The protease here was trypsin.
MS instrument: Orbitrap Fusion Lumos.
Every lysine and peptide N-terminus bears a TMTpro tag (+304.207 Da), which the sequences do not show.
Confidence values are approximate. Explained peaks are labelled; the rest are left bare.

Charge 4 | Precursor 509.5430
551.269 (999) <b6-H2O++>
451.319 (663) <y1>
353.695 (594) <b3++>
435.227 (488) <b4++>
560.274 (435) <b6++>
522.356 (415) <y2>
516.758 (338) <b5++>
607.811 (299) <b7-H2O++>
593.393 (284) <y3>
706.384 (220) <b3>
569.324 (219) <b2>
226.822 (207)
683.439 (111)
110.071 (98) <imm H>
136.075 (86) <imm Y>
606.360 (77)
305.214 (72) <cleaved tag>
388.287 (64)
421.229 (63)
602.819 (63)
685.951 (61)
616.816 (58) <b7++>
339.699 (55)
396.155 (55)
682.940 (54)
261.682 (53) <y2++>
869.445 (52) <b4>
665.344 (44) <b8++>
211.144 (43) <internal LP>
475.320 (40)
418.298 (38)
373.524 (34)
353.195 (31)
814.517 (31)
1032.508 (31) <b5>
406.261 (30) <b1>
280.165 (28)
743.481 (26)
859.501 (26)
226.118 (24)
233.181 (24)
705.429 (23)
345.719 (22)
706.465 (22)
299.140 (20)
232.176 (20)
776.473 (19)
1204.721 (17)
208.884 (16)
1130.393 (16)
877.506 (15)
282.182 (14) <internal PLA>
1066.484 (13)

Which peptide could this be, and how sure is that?
1) TYHYYSLPLAAK | 0.99

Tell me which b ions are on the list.
b1, b2, b3, b4, b5, b6, b7 and b8.

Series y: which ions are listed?
y1, y2 and y3.

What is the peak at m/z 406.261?
m/z 406.261 is labelled b1, which refers to the first residue (T), charge 1+.